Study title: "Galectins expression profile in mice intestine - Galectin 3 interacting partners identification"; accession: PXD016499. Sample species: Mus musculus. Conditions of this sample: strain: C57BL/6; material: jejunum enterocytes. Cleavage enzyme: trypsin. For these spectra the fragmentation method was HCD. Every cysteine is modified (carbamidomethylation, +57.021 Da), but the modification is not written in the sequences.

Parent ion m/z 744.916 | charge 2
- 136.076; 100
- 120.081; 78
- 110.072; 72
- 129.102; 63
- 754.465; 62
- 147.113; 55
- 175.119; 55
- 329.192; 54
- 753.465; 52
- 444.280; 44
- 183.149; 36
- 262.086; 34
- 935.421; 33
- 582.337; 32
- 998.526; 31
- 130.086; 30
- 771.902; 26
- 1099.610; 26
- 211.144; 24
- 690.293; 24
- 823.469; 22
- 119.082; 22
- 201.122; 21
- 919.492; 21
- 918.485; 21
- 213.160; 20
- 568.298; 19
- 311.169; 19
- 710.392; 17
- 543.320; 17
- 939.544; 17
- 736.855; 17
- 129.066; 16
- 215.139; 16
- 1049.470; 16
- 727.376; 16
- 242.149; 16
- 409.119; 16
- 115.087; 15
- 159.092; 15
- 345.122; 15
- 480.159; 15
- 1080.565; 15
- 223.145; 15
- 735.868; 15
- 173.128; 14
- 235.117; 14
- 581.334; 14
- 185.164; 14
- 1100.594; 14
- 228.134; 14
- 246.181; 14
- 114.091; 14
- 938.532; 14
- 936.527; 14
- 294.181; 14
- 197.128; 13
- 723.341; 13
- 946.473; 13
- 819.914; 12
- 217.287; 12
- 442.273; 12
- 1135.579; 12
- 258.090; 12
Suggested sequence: no peptide assigned
Precursor neutral mass: 1487.817 Da